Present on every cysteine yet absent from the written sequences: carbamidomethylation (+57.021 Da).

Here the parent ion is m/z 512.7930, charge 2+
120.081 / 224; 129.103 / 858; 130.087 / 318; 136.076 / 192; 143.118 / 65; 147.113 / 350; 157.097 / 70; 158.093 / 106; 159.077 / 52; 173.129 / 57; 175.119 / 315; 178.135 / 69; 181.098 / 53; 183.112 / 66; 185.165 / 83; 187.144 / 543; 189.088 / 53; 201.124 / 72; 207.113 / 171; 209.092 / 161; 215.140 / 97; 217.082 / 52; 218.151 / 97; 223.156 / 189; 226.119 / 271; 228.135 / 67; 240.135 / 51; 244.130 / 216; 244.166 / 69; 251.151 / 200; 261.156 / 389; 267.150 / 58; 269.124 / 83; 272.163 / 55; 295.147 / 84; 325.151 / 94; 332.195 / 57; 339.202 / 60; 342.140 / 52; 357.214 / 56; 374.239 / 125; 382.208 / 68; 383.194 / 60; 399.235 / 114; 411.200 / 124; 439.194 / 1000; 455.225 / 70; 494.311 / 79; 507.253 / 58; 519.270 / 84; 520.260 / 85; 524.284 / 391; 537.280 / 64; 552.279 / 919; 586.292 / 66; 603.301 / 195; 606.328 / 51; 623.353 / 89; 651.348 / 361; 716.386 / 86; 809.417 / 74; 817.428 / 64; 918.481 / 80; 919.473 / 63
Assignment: PGAINTPINK
How sure: very strong, 98%
Modifications: none
Calculated mass: 1023.5713 Da
Precursor error: +0.1 ppm
Intensity explained: 29%
Protein's organism: Proteus mirabilis
Cleavage: one end was not made by the enzyme
Peak labels: y1 at 147.113, y2 at 261.156, y3 at 374.239, b3 at 226.119, b4 at 339.202, b7 at 651.348, y1-H2O at 129.103, y1-NH3 at 130.087, y2-NH3 at 244.130, y3-NH3 at 357.214, a7 at 623.353

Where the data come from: The study covers Candida albicans and Proteus mirabilis HI4320. The sample: strain: HI4320; medium: KBM cell culture medium; treatment: none (unconditioned medium); time: 5 h. Protein digestion was performed with trypsin. The instrument used was Q Exactive HF.